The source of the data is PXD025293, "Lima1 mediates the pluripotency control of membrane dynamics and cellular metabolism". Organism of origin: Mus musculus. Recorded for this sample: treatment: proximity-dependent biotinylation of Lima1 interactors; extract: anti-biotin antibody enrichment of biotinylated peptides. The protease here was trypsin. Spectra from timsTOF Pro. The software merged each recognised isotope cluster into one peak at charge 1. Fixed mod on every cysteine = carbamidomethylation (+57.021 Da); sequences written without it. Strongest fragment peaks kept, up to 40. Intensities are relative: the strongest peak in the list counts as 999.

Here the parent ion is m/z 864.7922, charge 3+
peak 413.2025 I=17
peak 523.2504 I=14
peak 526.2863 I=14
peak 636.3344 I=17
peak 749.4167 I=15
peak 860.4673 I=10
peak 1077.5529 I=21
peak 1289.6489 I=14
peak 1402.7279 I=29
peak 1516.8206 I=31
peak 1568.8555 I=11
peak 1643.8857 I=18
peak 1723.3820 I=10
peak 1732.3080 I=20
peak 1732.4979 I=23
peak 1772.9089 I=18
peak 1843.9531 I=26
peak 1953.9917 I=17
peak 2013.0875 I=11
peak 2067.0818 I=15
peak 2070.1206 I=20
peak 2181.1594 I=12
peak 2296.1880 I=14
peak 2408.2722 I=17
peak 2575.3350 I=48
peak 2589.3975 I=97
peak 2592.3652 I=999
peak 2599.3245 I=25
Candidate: PSLDLLEQQHQLIQEALIFDNK
Estimated probability: 99%
Modifications: none
Theoretical neutral mass: 2591.3595 Da
Precursor error: -1.8 ppm
Explained intensity: 81%
Bonds covered: 13 of 21
Protein: Alpha-actinin-4 (Actn4, P57780)
Location: 703-724
Marked peaks:
peak 413.2025 I=17 <b(4)>
peak 523.2504 I=14 <y(4)>
peak 526.2863 I=14 <b(5)>
peak 636.3344 I=17 <y(5)>
peak 749.4167 I=15 <y(6)>
peak 860.4673 I=10 <n/a>
peak 1077.5529 I=21 <y(9)>
peak 1289.6489 I=14 <b(11)>
peak 1402.7279 I=29 <b(12)>
peak 1516.8206 I=31 <n/a>
peak 1568.8555 I=11 <y(13)>
peak 1643.8857 I=18 <b(14)>
peak 1723.3820 I=10 <n/a>
peak 1732.3080 I=20 <n/a>
peak 1732.4979 I=23 <n/a>
peak 1772.9089 I=18 <b(15)>
peak 1843.9531 I=26 <b(16)>
peak 1953.9917 I=17 <y(16)>
peak 2013.0875 I=11 <n/a>
peak 2067.0818 I=15 <y(17)>
peak 2070.1206 I=20 <b(18)>
peak 2181.1594 I=12 <n/a>
peak 2296.1880 I=14 <n/a>
peak 2408.2722 I=17 <y(20)>
peak 2575.3350 I=48 <n/a>
peak 2589.3975 I=97 <n/a>
peak 2592.3652 I=999 <prec>
peak 2599.3245 I=25 <n/a>